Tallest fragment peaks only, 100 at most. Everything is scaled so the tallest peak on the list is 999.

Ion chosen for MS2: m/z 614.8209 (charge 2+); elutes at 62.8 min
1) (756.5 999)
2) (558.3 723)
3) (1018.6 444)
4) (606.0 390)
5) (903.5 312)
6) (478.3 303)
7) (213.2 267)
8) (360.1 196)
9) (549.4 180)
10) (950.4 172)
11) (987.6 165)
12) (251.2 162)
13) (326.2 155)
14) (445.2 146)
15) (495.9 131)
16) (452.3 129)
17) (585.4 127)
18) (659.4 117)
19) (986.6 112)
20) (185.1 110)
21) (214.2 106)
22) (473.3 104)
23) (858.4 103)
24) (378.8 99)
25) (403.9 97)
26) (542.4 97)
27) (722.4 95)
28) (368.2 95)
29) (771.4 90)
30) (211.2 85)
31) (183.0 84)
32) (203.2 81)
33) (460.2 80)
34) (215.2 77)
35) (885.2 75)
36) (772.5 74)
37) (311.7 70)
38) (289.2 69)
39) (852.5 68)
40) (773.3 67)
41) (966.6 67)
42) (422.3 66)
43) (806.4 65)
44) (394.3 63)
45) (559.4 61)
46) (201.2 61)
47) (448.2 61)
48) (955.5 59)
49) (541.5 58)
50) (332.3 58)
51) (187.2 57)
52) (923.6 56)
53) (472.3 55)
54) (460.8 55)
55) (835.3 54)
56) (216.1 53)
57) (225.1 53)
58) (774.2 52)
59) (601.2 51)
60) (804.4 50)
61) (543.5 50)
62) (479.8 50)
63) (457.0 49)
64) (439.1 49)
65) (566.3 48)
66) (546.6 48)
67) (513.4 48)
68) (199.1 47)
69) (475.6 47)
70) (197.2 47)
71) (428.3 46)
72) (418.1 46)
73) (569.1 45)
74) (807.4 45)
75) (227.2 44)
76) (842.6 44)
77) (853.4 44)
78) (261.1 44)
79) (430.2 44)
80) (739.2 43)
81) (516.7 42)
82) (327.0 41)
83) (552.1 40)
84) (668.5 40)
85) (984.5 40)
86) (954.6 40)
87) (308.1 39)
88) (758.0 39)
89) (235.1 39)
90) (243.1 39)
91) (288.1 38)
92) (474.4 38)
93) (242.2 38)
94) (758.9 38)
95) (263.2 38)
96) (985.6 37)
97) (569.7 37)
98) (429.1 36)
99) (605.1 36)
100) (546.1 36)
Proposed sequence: LPDFPLQENR
Match confidence: 99%
Modified residues: none; Molecular formula: C55H85N15O17; Calculated monoisotopic mass: 1227.6248 Da; Bond coverage: 6 of 9; Protein: Zinc finger FYVE domain-containing protein 16 (Zfyve16, Q80U44); Protein's organism: Mus musculus; Neutral mass: 1227.627 Da
Peak labels:
183.0  a2
211.2  b2
289.2  y2
308.1  b3-H2O
326.2  b3
378.8  y6++
445.2  a4
452.3  y7++
473.3  b4
474.4  b4 iso1
549.4  y9-H2O++
558.3  y9++
606.0  precursor-H2O++
659.4  y5
756.5  y6
903.5  y7
923.6  b8-NH3
1018.6  y8

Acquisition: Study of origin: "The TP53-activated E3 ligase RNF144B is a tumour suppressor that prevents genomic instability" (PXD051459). Organism: Mus musculus. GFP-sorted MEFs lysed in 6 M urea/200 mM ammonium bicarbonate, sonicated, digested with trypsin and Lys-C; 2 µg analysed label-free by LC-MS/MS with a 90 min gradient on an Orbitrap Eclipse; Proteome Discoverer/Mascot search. Recorded for this sample: material: oncogene-expressing (E1A, HRas G12V) mouse embryonic fibroblasts; genotype: Rnf144b knockdown (shRNA); medium: DMEM with 10% FBS. Protein cleavage by trypsin. Instrument = Orbitrap Eclipse; fragmentation = HCD. Fragment m/z values are accurate only to about 0.5.